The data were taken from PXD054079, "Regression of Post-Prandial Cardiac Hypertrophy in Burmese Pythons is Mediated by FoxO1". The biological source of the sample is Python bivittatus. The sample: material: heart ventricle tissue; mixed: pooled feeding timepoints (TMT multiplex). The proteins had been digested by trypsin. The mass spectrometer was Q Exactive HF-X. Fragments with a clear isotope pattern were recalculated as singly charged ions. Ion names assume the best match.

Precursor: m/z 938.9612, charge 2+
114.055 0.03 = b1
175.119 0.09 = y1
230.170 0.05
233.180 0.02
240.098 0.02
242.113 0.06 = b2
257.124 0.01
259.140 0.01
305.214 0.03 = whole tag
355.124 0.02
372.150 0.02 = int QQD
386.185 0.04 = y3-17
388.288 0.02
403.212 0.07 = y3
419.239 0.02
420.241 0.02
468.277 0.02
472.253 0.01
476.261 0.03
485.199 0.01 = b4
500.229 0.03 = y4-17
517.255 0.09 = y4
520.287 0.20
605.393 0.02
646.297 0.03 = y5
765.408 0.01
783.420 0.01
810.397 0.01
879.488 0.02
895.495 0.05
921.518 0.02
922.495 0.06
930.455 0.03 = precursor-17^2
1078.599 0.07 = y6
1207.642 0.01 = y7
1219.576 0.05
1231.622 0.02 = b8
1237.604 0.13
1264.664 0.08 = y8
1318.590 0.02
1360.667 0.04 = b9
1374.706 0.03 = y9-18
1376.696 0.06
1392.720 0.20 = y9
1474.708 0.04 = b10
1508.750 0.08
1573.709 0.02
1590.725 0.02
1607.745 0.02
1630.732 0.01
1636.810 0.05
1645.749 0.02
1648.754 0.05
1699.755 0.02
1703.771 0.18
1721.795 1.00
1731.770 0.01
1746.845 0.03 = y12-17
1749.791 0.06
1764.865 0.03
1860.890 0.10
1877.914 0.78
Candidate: [Acetyl]-AQQDQGEK[TMTpro]ENPMR
Conf.: 99%
Other candidates: n/a
PTMs: acetylation on the N-terminus and a TMTpro tag on K8
Molecular formula: C70[13C]7H126N22[15N]2O28S
Precursor error: +0.5 ppm
Share of listed intensity explained: 23%
Cleavages seen: 10 of 12
Residues whose order the peaks leave open: Q3-D4, P11-M12